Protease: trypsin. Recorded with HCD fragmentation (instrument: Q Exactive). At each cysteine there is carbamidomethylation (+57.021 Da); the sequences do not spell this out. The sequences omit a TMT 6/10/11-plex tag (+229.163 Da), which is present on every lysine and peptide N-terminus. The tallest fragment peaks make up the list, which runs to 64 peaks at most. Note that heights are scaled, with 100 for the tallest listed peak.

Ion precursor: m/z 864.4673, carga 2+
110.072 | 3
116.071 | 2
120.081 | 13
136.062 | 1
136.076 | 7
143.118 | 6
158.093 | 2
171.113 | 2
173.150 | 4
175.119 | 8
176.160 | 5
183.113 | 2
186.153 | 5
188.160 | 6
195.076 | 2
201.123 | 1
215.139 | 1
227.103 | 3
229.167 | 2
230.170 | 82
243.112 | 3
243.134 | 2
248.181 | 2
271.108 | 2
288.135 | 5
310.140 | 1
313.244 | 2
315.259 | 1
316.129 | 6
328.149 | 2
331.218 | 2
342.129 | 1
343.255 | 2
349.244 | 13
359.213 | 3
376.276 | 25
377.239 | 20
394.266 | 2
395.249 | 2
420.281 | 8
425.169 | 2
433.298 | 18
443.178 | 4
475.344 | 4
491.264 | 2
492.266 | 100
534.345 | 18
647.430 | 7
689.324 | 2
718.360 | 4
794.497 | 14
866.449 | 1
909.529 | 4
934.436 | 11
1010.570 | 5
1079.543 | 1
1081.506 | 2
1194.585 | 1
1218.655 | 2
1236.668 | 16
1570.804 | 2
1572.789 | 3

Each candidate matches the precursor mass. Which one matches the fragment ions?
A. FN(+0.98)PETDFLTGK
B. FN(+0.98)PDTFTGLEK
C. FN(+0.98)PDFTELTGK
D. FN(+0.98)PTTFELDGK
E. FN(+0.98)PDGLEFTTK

Chosen: A (FN(+0.98)PETDFLTGK).

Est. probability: 99%
Matched peaks: 120.081 F immonium, 215.139 int. LT, 227.103 int. PE, 230.170 intact tag, 310.140 int. PET-H2O, 328.149 int. PET, 342.129 int. N(+0.98)PE, 349.244 a1, 376.276 y1, 377.239 b1, 433.298 y2, 443.178 int. N(+0.98)PET, 492.266 b2, 534.345 y3, 647.430 y4, 718.360 b4, 794.497 y5, 909.529 y6, 934.436 b6, 1010.570 y7, 1081.506 b7, 1194.585 b8, 1218.655 y9-H2O, 1236.668 y9